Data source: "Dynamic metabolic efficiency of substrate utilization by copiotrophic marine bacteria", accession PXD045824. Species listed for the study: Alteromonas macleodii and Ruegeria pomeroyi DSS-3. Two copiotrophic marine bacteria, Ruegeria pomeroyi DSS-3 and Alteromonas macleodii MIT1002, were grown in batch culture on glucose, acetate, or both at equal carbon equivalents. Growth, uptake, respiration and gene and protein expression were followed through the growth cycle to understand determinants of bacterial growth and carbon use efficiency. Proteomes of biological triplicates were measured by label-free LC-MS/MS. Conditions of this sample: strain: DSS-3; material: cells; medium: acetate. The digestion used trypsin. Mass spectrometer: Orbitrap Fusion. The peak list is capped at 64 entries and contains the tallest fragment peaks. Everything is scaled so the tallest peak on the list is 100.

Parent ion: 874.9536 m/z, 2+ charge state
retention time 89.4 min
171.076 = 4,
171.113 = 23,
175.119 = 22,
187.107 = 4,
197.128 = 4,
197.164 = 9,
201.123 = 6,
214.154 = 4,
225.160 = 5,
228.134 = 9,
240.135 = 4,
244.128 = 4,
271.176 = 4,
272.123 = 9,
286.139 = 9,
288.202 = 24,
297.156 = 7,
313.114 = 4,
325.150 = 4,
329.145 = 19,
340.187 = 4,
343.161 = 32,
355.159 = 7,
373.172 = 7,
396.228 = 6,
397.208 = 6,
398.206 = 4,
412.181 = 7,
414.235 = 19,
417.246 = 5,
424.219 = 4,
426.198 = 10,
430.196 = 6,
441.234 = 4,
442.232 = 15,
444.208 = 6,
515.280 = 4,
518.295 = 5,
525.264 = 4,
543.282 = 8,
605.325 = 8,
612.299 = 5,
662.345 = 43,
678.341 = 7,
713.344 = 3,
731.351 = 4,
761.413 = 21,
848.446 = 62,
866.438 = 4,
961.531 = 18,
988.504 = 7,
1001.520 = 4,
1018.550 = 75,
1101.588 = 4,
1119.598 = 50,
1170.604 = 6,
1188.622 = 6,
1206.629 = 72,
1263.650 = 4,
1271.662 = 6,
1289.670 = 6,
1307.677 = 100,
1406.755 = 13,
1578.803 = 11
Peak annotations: {"171.11": "b2", "175.12": "y1", "187.11": "internal-SV", "201.12": "internal-VT", "228.13": "b3", "244.13": "internal-SVG", "271.18": "y2-17", "272.12": "internal-GDV", "286.14": "internal-IGD", "288.20": "y2", "325.15": "b4-18", "343.16": "b4", "373.17": "internal-GDVT", "414.24": "a5", "417.25": "y3", "424.22": "b5-18", "442.23": "b5", "518.30": "y4", "525.26": "b6-18", "605.33": "y5", "612.30": "b7-18", "662.35": "y6", "713.34": "b8-18", "731.35": "b8", "761.41": "y7", "848.45": "y8", "866.44": "precursor-17(2+)", "961.53": "y9", "1001.52": "y10-17", "1018.55": "y10", "1101.59": "y11-18", "1119.60": "y11", "1188.62": "y12-18", "1206.63": "y12", "1289.67": "y13-18", "1307.68": "y13", "1406.76": "y14", "1578.80": "y16"}
Best match: GIGDVTSTGLSVGSTEIR 99%
Modified residues: none; Chemical formula: C72H125N21O29; Theoretical neutral mass: 1747.8952 Da; Precursor mass error: -1.5 ppm; Matched intensity: 82%; Bond coverage: 16 of 17; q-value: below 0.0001; Organism: Ruegeria pomeroyi